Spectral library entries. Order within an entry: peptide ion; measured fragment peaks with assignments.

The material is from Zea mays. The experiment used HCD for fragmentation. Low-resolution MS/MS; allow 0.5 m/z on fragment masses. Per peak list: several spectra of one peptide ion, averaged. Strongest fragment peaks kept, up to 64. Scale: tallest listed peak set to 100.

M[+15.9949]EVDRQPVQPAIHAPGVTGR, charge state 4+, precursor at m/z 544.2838
141.27 : 4
169.19 : 13
181.14 : 4
185.17 : 6
199.28 : 4
209.18 : 10
249.18 : 7 [a2]
254.16 : 4
259.18 : 4 [b2-H2O]
277.19 : 5 [b2]
293.87 : 24 [y6++]
333.34 : 6 [y3]
356.47 : 4
376.29 : 4 [b3]
388.35 : 9 [b6++]
397.95 : 13 [y8++]
419.35 : 4
422.41 : 4
432.38 : 5 [y4]
436.80 : 5 [b7++]
454.47 : 7 [y9++]
472.48 : 7
485.51 : 10
486.48 : 5
489.42 : 18 [y5]
490.39 : 10
518.37 : 9
519.03 : 5
528.50 : 7
530.40 : 5
538.35 : 14 [y11++]
538.98 : 10
550.25 : 6
551.04 : 4
586.46 : 100 [y6]
587.42 : 30 [y6 iso1]
588.50 : 6
593.74 : 27
594.56 : 10
600.52 : 8
601.41 : 5
602.59 : 20 [y12++]
621.55 : 5
633.63 : 10 [y18+++]
634.46 : 6
657.49 : 34 [y7]
658.65 : 17 [y7 iso1]
659.52 : 6
676.67 : 4
679.97 : 7
683.38 : 9
775.42 : 13 [b6]
776.44 : 5
794.52 : 21 [y8]
795.51 : 9 [y8 iso1]
823.56 : 5
861.51 : 7
907.59 : 8 [y9]
971.55 : 6 [b8]
1035.62 : 4
1075.62 : 5 [y11]
1076.67 : 5 [y11 iso1]
1099.61 : 4 [b9]
1104.64 : 4
ID confidence: near certain, 99%

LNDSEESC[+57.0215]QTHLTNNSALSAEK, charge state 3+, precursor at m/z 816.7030
129.36 : 43
147.08 : 33 [y1]
183.20 : 58
184.24 : 18
211.20 : 27 [b2-NH3]
228.21 : 59 [b2]
230.16 : 22
258.20 : 26 [y2-H2O]
271.96 : 23
343.23 : 40 [b3]
347.26 : 28 [y3]
414.48 : 19
434.36 : 65 [y4]
435.44 : 18 [y4 iso1]
472.55 : 23
547.36 : 29 [y5]
597.38 : 19
609.38 : 25
618.45 : 34 [y6]
630.04 : 37
630.97 : 54 [y17+++]
649.62 : 20
705.56 : 27 [y7]
757.63 : 21 [y14++]
758.63 : 22 [b13++]
773.71 : 19
775.91 : 20
776.58 : 30
777.46 : 19
784.79 : 76
785.51 : 80
798.55 : 23
799.69 : 29
808.03 : 21
819.84 : 18
829.03 : 23
837.67 : 47 [y15++]
863.41 : 18
872.63 : 29 [b15++]
881.09 : 97 [y16++]
882.10 : 33
933.64 : 32 [y9]
934.59 : 18 [y9 iso1]
936.75 : 36
945.80 : 70 [y17++]
946.59 : 21
1000.82 : 18
1010.28 : 44 [y18++]
1034.68 : 74 [y10]
1035.62 : 29 [y10 iso1]
1044.85 : 33
1053.75 : 76 [y19++]
1054.64 : 27
1102.41 : 20
1103.09 : 25
1111.25 : 100 [y20++]
1112.14 : 44
1147.78 : 42 [y11]
1148.73 : 25 [y11 iso1]
1159.72 : 37
1168.21 : 29 [y21++]
1284.82 : 33 [y12]
1285.73 : 18 [y12 iso1]
1385.91 : 22 [y13]
ID confidence: near certain, 99%